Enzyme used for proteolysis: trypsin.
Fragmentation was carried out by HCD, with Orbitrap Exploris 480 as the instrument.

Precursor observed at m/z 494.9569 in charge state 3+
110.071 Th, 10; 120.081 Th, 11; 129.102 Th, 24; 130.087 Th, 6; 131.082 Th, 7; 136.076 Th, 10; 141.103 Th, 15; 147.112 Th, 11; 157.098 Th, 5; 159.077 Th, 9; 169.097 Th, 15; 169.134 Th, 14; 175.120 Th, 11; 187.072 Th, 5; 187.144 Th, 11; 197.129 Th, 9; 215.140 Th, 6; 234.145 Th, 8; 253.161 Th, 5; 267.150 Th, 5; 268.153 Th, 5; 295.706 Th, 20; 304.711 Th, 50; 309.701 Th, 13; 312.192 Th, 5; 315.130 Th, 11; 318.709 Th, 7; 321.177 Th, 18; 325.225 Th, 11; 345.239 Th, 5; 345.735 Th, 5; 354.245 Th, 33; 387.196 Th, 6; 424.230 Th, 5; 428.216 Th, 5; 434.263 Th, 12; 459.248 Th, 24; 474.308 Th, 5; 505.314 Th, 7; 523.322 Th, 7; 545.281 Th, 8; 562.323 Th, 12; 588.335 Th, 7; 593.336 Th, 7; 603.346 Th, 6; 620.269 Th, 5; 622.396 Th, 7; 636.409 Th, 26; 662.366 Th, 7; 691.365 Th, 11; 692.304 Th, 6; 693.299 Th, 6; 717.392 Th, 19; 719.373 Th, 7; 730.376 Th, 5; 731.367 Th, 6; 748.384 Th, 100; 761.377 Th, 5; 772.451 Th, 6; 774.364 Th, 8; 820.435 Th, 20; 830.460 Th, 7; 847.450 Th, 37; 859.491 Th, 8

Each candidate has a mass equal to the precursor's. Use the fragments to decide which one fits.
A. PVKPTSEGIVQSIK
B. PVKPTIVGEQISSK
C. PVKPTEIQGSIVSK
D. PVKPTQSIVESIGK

B, sequence PVKPTIVGEQISSK.

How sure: 99%
Annotation: 748.38 = y7, 847.45 = y8, 636.41 = b6, 129.10 = y1-H2O, 321.18 = y3, 169.13 = a2, 309.70 = b6-H2O²⁺, 434.26 = y4, 562.32 = y5, 325.23 = b3, 691.37 = y6, 315.13 = int GEQ, 187.14 = int TI-CO, 147.11 = y1, 197.13 = b2, 159.08 = int GE-CO, 234.15 = y2, 318.71 = b6²⁺, 523.32 = b5, 505.31 = b5-H2O, 731.37 = y7-NH3, 130.09 = y1-NH3, 215.14 = int TI, 730.38 = y7-H2O, 253.16 = b5-H2O²⁺, 187.07 = int GE, 157.10 = int VG, 424.23 = y8²⁺, 312.19 = int PTI, 428.22 = int GEQI